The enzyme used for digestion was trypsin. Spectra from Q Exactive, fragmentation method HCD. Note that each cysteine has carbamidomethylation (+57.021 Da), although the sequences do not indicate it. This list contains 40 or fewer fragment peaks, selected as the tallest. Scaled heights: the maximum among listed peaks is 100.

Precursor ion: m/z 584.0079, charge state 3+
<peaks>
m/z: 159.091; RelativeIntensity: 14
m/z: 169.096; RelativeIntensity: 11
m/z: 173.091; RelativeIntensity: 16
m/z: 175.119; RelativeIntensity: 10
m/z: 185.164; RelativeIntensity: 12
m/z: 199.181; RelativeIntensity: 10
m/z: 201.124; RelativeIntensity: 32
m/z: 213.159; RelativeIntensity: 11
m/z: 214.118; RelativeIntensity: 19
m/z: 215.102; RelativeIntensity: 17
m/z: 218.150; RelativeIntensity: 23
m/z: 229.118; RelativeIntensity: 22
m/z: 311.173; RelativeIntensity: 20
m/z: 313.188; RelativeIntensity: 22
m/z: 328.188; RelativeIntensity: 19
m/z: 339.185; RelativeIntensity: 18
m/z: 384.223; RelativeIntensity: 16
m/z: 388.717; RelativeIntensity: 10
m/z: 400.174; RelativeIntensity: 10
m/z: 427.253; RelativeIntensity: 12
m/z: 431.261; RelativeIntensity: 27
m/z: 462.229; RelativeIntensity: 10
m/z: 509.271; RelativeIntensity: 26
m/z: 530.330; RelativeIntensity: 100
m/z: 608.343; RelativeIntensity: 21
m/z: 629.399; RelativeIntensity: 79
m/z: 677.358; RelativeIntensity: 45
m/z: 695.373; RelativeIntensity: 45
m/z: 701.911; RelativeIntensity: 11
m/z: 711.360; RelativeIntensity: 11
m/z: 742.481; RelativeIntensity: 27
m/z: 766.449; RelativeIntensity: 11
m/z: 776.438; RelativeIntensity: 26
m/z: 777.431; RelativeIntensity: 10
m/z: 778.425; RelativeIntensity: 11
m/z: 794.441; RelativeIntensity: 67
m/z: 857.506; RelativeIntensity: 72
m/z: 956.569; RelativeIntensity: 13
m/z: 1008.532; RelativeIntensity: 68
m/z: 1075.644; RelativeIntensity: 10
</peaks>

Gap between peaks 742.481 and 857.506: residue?
The observed gap, 115.025, agrees with the residue mass of aspartate (D), 115.027.

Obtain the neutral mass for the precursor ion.
Neutral mass = 3 × (m/z − 1.00728) = 1749.002 Da.

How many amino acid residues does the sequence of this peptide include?
17 residues.

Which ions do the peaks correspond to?
218.150 [y2], 431.261 [y4], 530.330 [y5], 629.399 [y6], 742.481 [y7], 857.506 [y8], 956.569 [y9], 509.271 [b5], 608.343 [b6], 695.373 [b7], 794.441 [b8], 1008.532 [b10], 201.124 [y2-NH3], 677.358 [b7-H2O], 766.449 [a8], 185.164 [LV-CO internal], 213.159 [LV internal], 214.118 [NV internal], 215.102 [VD internal], 229.118 [DL internal], 311.173 [PNV internal], 313.188 [VVN internal], 328.188 [VDL internal], 384.223 [VNVA internal], 427.253 [VVDL internal]

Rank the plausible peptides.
{"VPTPNVSVVDLVVNVAK": "confident"}

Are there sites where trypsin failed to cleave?
Zero missed sites.

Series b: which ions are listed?
b5, b6, b7, b8 and b10.

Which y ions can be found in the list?
y2, y4, y5, y6, y7, y8 and y9.